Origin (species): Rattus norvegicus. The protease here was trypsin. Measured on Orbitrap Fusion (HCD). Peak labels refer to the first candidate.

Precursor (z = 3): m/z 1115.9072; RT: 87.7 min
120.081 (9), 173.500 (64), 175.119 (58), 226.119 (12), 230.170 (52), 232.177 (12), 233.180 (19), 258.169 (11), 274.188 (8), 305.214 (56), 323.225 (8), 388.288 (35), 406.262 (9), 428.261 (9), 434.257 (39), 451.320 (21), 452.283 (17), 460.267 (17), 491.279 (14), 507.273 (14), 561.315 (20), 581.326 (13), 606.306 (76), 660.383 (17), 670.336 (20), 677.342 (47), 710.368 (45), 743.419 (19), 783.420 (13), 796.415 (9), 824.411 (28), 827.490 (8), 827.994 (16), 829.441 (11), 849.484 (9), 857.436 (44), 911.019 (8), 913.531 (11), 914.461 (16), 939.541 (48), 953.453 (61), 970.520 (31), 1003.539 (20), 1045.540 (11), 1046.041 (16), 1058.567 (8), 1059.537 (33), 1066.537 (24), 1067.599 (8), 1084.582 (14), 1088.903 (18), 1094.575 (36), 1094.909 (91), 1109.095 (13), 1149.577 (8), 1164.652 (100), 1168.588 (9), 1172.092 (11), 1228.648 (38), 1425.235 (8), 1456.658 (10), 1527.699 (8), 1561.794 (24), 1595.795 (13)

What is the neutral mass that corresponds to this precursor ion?
Neutral mass: 3344.700 Da; formula: (m/z − 1.00728) × 3.

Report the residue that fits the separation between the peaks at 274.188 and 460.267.
The step is 186.079; tryptophan (W) has residue mass 186.079 and matches it.

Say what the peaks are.
175.119 = y1, 274.188 = y2, 460.267 = y3, 561.315 = y4, 660.383 = y5, 1003.539 = y8, 1228.648 = y10, 434.257 = b1, 491.279 = b2, 606.306 = b3, 677.342 = b4, 824.411 = b5, 953.453 = b6, 1066.537 = b7, 1456.658 = b10, 1527.699 = b11, 1059.537 = b14(2+), 1172.092 = b16(2+), 743.419 = y6-CH4SO, 939.541 = y8-CH4SO, 1067.599 = y9-CH4SO, 1164.652 = y10-CH4SO, 1149.577 = b8-H2O, 406.262 = a1, 796.415 = a5, 1094.575 = precursor-CH4SO(3+), 120.081 = Imm-F, 305.214 = tag ion, 1094.909 = precursor-CH4SO(3+)+i

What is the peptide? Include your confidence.
(+304.21)-EGDAFELTC(+57.02)EATGK(+304.21)PQPVM(+15.99)VTWVR [99%]

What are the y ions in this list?
y1, y2, y3, y4, y5, y8 and y10.